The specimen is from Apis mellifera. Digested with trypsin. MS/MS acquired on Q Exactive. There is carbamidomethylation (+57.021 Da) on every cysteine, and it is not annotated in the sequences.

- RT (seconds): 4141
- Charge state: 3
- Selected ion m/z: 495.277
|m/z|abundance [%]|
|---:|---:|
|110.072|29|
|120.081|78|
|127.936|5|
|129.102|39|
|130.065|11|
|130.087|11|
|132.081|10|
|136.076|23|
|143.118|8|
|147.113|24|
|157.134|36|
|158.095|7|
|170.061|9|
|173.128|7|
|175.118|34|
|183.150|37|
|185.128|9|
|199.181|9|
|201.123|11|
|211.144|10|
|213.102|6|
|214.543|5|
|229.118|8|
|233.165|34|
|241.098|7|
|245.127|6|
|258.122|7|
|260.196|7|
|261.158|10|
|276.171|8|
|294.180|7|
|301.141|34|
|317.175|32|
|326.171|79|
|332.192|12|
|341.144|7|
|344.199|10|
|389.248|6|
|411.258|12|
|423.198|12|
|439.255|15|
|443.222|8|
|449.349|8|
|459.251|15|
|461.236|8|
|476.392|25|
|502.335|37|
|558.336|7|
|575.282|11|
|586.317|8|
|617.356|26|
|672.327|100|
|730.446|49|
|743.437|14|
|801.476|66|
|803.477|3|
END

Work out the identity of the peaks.
147.113: y1
332.192: y4
461.236: y5
575.282: y6
672.327: y7
261.158: b2
586.317: b5
129.102: y1-H2O
130.087: y1-NH3
443.222: y5-H2O
233.165: a2
326.171: int(PID)
341.144: int(PNE)
439.255: int(IPID)
120.081: F immonium

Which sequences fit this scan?
* FIPIDILPNEAGGK (99%)

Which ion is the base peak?
Ion y7 is the peak at m/z 672.327: the last 7 residues (PNEAGGK), charge 1+.